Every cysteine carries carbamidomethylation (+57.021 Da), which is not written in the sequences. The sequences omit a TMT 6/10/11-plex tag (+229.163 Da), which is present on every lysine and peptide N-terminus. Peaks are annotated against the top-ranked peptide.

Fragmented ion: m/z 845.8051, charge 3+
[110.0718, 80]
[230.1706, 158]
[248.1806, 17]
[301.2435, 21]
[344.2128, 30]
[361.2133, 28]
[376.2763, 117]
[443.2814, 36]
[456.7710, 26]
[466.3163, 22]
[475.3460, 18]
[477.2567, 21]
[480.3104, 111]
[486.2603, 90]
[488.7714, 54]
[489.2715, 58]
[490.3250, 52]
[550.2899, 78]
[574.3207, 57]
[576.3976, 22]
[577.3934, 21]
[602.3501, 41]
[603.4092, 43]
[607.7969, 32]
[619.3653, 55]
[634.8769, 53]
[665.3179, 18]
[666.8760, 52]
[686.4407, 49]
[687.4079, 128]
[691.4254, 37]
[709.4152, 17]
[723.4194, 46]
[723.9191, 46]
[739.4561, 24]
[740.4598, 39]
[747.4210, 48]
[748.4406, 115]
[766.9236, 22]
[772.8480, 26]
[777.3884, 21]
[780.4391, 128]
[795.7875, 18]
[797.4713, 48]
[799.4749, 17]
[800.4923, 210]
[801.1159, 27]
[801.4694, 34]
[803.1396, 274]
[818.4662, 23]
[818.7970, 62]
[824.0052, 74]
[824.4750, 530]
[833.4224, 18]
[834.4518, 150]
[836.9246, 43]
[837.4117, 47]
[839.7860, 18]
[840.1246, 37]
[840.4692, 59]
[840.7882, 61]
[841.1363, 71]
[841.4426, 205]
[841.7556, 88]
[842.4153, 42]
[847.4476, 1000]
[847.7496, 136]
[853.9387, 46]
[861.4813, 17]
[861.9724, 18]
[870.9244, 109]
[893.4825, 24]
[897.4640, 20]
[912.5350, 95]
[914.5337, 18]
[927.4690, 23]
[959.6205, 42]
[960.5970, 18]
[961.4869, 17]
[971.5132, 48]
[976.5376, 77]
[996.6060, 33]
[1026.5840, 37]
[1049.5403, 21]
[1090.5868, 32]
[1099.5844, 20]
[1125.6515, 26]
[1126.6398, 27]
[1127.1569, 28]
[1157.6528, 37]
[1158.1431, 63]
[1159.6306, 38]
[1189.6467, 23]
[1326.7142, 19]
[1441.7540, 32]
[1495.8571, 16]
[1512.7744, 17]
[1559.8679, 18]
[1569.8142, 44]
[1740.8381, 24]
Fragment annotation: {"whole tag": 230.1706, "b(1)": 361.2133, "y(1)": 376.2763, "y(6)-CH4SO++": 456.7710, "b(4)++": 480.3104, "y(6)++": 488.7714, "b(2)": 489.2715, "y(2)": 490.3250, "b(3)": 602.3501, "y(3)": 603.4092, "b(7)++": 666.8760, "y(4)-CH4SO": 686.4407, "b(8)++": 723.4194, "b(8)++ 13C": 723.9191, "b(9)++": 780.4391, "precursor-CH4SO+++": 824.4750, "precursor-NH3+++": 840.1246, "y(5)-H2O": 861.4813, "b(11)++": 893.4825, "y(6)-CH4SO": 912.5350, "b(4)": 959.6205, "y(6)": 976.5376, "y(7)-CH4SO": 1026.5840, "y(7)": 1090.5868, "b(9)": 1559.8679}
What it could be:
1. MQLKPM(ox)EINPEM(ox)LNK	confident
Modified residues: oxidation on M6 and oxidation on M12 | Calculated monoisotopic mass: 2534.3879 Da | Error: +2.2 ppm | Matched intensity: 29% | Bonds covered: 11 of 14 | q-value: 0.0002 | Neutral mass: 2534.393 Da | Order not shown by the fragments: P5-E7, P10-E11

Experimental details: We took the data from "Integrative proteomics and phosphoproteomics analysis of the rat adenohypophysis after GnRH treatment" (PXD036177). Organism: Rattus norvegicus. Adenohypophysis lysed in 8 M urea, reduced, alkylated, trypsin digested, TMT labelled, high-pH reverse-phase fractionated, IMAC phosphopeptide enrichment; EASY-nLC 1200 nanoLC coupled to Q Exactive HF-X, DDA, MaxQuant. Experimental condition: material: adenohypophysis; multiplexed conditions: negative control and GnRH (gonadorelin) treated. The sample was digested using trypsin. Fragmented using HCD.